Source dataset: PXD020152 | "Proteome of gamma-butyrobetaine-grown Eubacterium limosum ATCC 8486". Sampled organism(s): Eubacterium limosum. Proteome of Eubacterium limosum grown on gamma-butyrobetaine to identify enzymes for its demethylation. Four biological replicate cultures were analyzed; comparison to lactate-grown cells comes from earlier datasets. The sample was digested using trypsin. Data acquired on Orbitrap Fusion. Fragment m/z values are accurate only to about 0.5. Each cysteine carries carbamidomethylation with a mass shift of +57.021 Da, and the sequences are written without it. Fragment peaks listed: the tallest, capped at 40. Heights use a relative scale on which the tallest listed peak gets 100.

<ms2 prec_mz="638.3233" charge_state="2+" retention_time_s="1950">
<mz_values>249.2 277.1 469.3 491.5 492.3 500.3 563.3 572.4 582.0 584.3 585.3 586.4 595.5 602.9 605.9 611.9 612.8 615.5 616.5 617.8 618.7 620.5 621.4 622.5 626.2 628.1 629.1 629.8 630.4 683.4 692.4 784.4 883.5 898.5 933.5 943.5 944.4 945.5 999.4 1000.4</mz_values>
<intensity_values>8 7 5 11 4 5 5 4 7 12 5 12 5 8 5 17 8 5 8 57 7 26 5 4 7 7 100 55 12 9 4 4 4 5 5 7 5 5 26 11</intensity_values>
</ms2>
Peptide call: LYTNTVDFFR [99%]
Monoisotopic mass: 1274.6295 Da
Mass error: +2.0 ppm
Intensity explained: 43%
Bond coverage: 7 of 9
Protein match: Serine--tRNA ligase (serS, A0AAC9QUM4)
Protein positions: 305-314
Neutral mass: 1274.632 Da
Stretches of unproven order: F8-R10
Assigned peaks:
a2: 249.2
b2: 277.1
y3: 469.3
y8-H2O^2: 491.5
y8^2: 500.3
y9^2: 582.0
y4: 584.3
y4 isotope: 585.3
precursor-H2O^2: 629.1
y5: 683.4
b6: 692.4
y6: 784.4
y7: 898.5
y8: 999.4
y8 isotope: 1000.4